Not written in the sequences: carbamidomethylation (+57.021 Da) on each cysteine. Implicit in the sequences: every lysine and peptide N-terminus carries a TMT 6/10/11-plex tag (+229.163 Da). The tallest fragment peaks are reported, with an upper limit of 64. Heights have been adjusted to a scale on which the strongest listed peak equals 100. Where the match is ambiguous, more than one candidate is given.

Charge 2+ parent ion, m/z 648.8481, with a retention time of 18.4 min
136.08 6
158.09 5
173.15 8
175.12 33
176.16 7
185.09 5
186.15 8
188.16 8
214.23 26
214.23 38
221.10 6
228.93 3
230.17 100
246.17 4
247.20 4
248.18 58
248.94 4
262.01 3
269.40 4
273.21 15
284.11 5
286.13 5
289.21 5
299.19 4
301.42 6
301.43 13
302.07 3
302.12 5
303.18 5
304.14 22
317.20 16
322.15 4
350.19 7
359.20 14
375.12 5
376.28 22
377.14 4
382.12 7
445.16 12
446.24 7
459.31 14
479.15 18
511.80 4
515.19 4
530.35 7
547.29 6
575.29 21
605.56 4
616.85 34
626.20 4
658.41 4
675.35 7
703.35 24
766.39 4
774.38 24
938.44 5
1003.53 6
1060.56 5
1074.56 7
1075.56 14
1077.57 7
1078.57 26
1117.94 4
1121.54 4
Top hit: SEEQAM[Oxidation]K (confidence 98%)
Modified residues: oxidation on M6 | Monoisotopic mass: 1295.6797 Da | Error: +1.5 ppm | Matched intensity: 38% | Backbone bonds with an ion: 6 of 6 | Measured neutral mass: 1295.682 Da | Residues whose order the peaks leave open: none
Ion assignments:
whole tag	230.17
a1	289.21
b1	317.20
y1	376.28
b2	446.24
y2-CH4SO	459.31
y3-CH4SO	530.35
a3	547.29
b3	575.29
parent-CH4SO++	616.85
y4-CH4SO	658.41
a4	675.35
b4	703.35
b5	774.38

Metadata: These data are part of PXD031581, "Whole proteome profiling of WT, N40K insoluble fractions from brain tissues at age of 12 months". The sample was prepared from Mus musculus. Recorded for this sample: run type: fraction series; material: hippocampus; time: 12 months of age; extract: RIPA-insoluble fraction (8 M urea, 2% SDS); tmt mix: wild type and N40K transgenic; fraction: 25. The digest was prepared with trypsin. Instrument used: Q Exactive HF. Fragmentation used: HCD.